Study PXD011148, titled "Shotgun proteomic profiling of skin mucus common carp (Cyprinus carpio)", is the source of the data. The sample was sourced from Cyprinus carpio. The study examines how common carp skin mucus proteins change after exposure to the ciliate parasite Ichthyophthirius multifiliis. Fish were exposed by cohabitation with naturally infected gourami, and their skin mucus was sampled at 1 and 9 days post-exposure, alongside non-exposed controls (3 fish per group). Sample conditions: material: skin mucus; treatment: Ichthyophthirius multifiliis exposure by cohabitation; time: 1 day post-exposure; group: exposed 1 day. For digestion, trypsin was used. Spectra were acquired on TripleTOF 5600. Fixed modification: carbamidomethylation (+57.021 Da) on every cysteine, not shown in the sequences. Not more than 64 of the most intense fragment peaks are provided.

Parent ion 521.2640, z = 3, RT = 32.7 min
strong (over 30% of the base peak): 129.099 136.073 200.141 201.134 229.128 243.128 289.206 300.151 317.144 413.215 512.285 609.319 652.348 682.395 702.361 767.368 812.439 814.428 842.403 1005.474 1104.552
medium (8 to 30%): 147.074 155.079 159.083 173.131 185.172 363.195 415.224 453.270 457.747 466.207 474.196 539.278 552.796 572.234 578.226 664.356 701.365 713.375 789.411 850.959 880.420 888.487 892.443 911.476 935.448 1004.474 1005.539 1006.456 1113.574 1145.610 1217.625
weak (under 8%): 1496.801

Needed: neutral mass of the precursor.
The neutral mass is 1560.770 Da, from (m/z − 1.00728) × 3.

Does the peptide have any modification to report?
Modifications to report: none.

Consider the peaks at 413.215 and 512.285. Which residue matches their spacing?
Spacing 99.070 -> valine (V), residue mass 99.068.

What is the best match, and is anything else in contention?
{"ASGEIVYCGLVHEK": "99%"}

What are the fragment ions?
[(136.073, "imm Y"), (413.215, "y3"), (512.285, "y4"), (539.278, "b6-18"), (609.319, "y10^2"), (682.395, "y6"), (702.361, "y12^2"), (842.403, "y7"), (1005.474, "y8"), (1104.552, "y9"), (1217.625, "y10")]

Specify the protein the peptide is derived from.
Large ribosomal subunit protein eL20 (A0A8C2IY28), residues 54 to 67; the same sequence is also encoded elsewhere (other genes: 4).